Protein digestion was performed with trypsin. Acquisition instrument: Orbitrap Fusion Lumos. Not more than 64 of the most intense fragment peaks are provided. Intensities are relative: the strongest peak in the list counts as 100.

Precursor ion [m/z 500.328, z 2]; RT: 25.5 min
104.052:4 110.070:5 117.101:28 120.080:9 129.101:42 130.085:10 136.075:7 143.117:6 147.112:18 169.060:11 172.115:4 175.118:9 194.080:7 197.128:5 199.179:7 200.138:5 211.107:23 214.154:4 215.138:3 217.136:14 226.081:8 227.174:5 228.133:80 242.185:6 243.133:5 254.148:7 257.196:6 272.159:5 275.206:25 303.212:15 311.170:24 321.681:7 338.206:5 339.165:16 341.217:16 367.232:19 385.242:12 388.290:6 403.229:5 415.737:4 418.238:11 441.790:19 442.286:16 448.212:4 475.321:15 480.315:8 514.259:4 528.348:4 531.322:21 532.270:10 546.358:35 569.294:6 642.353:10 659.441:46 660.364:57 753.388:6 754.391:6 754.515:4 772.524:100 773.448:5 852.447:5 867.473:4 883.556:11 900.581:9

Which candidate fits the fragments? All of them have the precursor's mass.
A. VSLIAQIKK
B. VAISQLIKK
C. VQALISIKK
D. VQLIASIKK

D
b and y ions that find a matching peak: 4 for A, 4 for B, 7 for C and 10 for D.

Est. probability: 99%
Fragment ions:
129.101 y1-H2O
130.085 y1-NH3
147.112 y1
199.179 int. LI-CO
200.138 a2
211.107 b2-NH3
227.174 int. LI
228.133 b2
242.185 int. IK
254.148 int. IAS-H2O
257.196 y2-H2O
272.159 int. IAS
275.206 y2
341.217 b3
385.242 int. LIAS
388.290 y3
441.790 y8-H2O(2+)
442.286 y8-NH3(2+)
475.321 y4
528.348 y5-H2O
546.358 y5
659.441 y6
754.515 y7-H2O
772.524 y7
883.556 y8-NH3
900.581 y8